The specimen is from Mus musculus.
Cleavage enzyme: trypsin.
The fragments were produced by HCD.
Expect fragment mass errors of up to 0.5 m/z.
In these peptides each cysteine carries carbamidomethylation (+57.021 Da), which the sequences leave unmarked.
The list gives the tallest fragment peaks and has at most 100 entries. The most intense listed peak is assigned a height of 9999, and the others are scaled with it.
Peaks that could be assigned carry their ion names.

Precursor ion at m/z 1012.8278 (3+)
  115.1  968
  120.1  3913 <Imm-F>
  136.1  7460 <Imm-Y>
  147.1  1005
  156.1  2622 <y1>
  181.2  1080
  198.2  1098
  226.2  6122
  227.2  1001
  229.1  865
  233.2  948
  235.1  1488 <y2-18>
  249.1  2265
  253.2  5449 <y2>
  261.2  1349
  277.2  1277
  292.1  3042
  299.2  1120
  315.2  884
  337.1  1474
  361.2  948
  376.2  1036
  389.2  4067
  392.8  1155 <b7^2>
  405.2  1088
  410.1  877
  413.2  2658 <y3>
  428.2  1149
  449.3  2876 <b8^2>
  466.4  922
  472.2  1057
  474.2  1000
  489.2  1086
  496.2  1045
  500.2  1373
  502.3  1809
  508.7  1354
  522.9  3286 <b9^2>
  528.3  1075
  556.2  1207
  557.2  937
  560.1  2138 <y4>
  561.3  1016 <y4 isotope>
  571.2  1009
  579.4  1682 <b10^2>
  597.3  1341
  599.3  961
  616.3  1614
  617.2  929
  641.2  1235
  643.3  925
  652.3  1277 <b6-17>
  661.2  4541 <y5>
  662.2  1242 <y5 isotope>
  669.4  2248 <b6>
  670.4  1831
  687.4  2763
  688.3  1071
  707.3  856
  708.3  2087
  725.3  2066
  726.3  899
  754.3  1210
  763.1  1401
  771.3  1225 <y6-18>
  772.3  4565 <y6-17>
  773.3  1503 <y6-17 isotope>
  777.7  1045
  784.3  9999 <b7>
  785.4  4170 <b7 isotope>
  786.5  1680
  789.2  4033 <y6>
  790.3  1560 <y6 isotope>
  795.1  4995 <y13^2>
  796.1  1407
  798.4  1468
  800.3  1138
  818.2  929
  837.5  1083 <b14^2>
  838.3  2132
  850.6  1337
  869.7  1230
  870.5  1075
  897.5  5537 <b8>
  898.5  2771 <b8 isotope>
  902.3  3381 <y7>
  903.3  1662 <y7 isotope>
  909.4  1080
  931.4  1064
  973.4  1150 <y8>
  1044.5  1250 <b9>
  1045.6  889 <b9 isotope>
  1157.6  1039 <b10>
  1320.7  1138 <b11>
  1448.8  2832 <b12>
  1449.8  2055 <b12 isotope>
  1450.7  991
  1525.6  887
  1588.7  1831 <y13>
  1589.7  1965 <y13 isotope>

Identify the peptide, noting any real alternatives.
GRDNIIDLFLYQPQYLNAIQTM(+15.99)CPH (0.99)

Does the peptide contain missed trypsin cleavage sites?
1 missed: after R2.